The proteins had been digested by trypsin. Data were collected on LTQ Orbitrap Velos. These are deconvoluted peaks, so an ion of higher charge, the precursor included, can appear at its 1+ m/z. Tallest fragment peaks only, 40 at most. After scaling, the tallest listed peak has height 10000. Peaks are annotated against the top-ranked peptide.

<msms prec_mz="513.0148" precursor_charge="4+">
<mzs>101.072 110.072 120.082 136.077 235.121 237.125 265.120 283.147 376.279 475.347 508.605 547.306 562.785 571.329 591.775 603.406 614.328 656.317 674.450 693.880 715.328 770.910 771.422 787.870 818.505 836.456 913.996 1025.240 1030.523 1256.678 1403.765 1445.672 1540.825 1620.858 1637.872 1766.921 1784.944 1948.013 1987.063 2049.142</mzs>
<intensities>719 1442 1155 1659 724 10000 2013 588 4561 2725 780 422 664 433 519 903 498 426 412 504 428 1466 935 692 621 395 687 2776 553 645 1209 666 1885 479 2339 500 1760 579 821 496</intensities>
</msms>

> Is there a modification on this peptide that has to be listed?
Yes, it is modified: a TMT 6/10/11-plex tag on K16.

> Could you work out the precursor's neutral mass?
That works out to 2048.030 Da: (m/z − 1.00728) × 4.

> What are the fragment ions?
376.279  y1
475.347  y2
603.406  y3
674.450  y4
818.505  y6
571.329  y9^2
1256.678  y10
1403.765  y11
1540.825  y12
770.910  y12^2
1637.872  y13
1784.944  y14
1948.013  y15
265.120  b2
787.870  b14^2
693.880  y11-NH3^2
1620.858  y13-NH3
1766.921  y14-H2O
237.125  a2
235.121  int. PH
101.072  immonium Q
110.072  immonium H
120.082  immonium F
136.077  immonium Y

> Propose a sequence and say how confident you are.
TYFPHFDVSHGSAQVK[TMT6plex]
Assignment confidence: high
Close rivals: none found

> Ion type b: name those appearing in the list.
b2 and b14.

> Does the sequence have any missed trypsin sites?
Zero.